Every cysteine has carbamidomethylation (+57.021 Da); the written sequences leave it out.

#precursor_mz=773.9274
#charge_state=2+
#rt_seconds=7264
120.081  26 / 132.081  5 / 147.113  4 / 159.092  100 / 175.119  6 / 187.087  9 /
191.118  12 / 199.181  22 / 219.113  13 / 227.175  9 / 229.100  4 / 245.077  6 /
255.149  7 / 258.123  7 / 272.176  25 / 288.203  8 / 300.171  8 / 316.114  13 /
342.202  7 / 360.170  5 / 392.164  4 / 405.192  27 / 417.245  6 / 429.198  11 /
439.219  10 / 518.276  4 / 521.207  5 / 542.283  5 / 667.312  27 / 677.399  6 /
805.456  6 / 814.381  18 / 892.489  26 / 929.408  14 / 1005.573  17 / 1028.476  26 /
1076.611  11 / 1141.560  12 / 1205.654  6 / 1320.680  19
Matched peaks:
175.119,y(1)+
288.203,y(2)+
417.245,y(3)+
677.399,y(5)+
805.456,y(6)+
892.489,y(7)+
1005.573,y(8)+
1076.611,y(9)+
1205.654,y(10)+
1320.680,y(11)+
227.175,b(2)+
342.202,b(3)+
542.283,b(5)+
199.181,a(2)+
316.114,internal DEA
429.198,internal LDEA
120.081,imm. F
Best candidate: ILDEALSQFLELR [confident, 99%]
Modifications: none; Molecular formula: C70H115N17O22; Cleavages seen: 10 of 12; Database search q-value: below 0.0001; Protein: ATPase associated with various cellular activities, AAA_5 (Pden_0548, A1AZG6); Protein's organism: Paracoccus denitrificans; Order not shown by the fragments: F9-L10
Another precursor seems to contribute: FAWIVDFPMYEK (2+), giving y(1)+ 147.113, b(2)+ 219.113, b(3)+ 405.192, y(3)+ 439.219, b(4)+ 518.276, y(5)+ 667.312, y(6)+ 814.381, y(7)+ 929.408, y(8)+ 1028.476, y(9)+ 1141.560

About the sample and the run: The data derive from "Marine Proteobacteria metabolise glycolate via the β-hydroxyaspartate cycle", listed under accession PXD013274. Sample species: Paracoccus denitrificans PD1222. Conditions of this sample: strain: PD1222; material: cells; time: mid-exponential phase; extract: SDS lysate, tryptic peptides (SP3). The peptides come from proteins digested with trypsin. MS used: Q Exactive.